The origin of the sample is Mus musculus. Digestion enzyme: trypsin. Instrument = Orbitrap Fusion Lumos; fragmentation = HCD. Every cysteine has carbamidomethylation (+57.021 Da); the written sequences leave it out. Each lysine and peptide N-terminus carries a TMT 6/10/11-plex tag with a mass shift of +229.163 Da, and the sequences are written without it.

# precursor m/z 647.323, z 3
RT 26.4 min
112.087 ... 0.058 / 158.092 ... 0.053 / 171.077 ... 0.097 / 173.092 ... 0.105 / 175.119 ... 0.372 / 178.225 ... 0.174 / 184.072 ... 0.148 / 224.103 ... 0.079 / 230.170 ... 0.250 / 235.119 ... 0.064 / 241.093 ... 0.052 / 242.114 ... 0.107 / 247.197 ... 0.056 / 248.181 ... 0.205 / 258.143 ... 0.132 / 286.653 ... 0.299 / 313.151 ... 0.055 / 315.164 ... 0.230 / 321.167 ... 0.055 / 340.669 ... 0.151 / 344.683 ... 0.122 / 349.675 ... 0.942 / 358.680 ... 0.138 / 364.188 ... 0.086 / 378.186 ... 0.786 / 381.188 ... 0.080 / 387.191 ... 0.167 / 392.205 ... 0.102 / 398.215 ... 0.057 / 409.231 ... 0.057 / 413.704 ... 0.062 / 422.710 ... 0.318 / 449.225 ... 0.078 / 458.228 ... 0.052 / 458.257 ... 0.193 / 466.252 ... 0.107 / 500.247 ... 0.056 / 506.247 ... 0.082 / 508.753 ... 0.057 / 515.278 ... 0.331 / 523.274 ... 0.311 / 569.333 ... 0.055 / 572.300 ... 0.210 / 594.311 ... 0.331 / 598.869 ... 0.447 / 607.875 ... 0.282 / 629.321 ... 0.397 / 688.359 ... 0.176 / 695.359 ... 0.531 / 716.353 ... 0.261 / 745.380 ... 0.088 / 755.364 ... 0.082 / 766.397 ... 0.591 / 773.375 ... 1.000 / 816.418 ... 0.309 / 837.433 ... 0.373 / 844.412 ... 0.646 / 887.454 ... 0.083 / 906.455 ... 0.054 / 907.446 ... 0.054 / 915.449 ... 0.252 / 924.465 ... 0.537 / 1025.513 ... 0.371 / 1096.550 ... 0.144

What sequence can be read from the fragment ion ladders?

From precursor m/z 647.323 and charge 3+, the neutral mass comes to 1938.947 Da.

y ladder from the C-terminus, baseline water + proton = 19.018:
y1 175.119: +156.101 = R
y3 409.231: +234.112 = perhaps A + Y, or F + S, or H + P (order unknown)
y4 466.252: +57.021 = G
y5 523.274: +57.022 = G
y6 594.311: +71.037 = A
y7 695.359: +101.048 = T
y8 766.397: +71.038 = A
y9 837.433: +71.036 = A
y10 924.465: +87.032 = S
y11 1025.513: +101.048 = T
y12 1096.550: +71.037 = A
Interval from the last y ion to the full peptide (MH+): 843.40 = an unassigned stretch

b-ion series, N-terminus onward, starting at 1.007 (a proton):
b ion 458.257: +457.250 = perhaps M + P, or N + N, after taking off the terminal +229.16 (order unknown)
b ion 515.278: +57.021 = G
b ion 572.300: +57.022 = G
b ion 629.321: +57.021 = G
b ion 716.353: +87.032 = S
b ion 773.375: +57.022 = G
b ion 844.412: +71.037 = A
b ion 915.449: +71.037 = A

These singly charged ions give only part of the sequence: [457.250]GGGSGAATSAATAGG[234.112]R.

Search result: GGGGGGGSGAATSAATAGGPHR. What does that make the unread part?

- [+229.1629]-GGGG: calculated 457.249, observed 457.250
- PH: calculated 234.112, observed 234.112
The whole peptide comes to 1938.946 Da, against 1938.947 measured.

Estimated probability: 99%
Assignments:
- y(1), 175.119
- y(3), 409.231
- y(4), 466.252
- y(5), 523.274
- y(6), 594.311
- y(7), 695.359
- y(8), 766.397
- y(9), 837.433
- y(10), 924.465
- y(11), 1025.513
- y(12), 1096.550
- b(4), 458.257
- b(5), 515.278
- b(6), 572.300
- b(7), 629.321
- b(8), 716.353
- b(9), 773.375
- b(10), 844.412
- b(11), 915.449
- y(1)-NH3, 158.092
- y(3)-NH3, 392.205
- y(4)-NH3, 449.225
- y(5)-NH3, 506.247
- y(10)-H2O, 906.455
- y(10)-NH3, 907.446
- b(9)-H2O, 755.364
- a(8), 688.359
- a(9), 745.380
- a(10), 816.418
- a(11), 887.454
- int. AT, 173.092
- int. PH, 235.119
- int. AATA, 315.164
- R-NH3 immonium, 112.087
- tag ion, 230.170